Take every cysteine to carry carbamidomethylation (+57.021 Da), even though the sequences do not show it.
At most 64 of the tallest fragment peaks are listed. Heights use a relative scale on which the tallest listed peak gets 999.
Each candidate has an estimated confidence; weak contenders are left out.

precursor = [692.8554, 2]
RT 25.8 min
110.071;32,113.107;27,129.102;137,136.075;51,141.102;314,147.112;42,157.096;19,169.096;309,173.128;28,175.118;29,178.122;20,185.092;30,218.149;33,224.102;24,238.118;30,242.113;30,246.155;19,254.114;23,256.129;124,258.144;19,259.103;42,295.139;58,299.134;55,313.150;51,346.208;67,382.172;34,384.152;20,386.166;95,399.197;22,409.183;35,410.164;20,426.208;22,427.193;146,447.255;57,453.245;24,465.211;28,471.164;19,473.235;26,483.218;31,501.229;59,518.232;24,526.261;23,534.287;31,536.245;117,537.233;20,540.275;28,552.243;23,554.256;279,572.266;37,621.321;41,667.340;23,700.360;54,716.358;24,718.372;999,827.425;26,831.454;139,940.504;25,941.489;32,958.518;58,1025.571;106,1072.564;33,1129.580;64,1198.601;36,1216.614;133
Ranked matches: {"(+26.02)-QGTNVLVGEDAQK": 0.30, "(+26.02)-QTGNVLVGEDAQK": 0.05}
Explained peaks, taking the likeliest candidate: 147.11 -> y1+, 346.21 -> y3+, 958.52 -> y9+, 1072.56 -> y10+, 313.15 -> b3+, 427.19 -> b4+, 526.26 -> b5+, 129.10 -> y1-H2O+, 258.14 -> y2-NH3+, 572.27 -> y5-H2O+, 940.50 -> y9-H2O+, 941.49 -> y9-NH3+, 295.14 -> b3-H2O+, 409.18 -> b4-H2O+, 410.16 -> b4-NH3+, 399.20 -> a4+

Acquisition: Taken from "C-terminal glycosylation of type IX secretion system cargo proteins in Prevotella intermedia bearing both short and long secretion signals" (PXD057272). The biological source of the sample is Prevotella intermedia ATCC 25611 = DSM 20706. Sample conditions: strain: ATCC 25611; medium: brain-heart infusion and tryptic soy broth with hemin, vitamin K and cysteine; time: 24 h growth. The proteins had been digested by trypsin. Acquisition instrument: Orbitrap Fusion Lumos.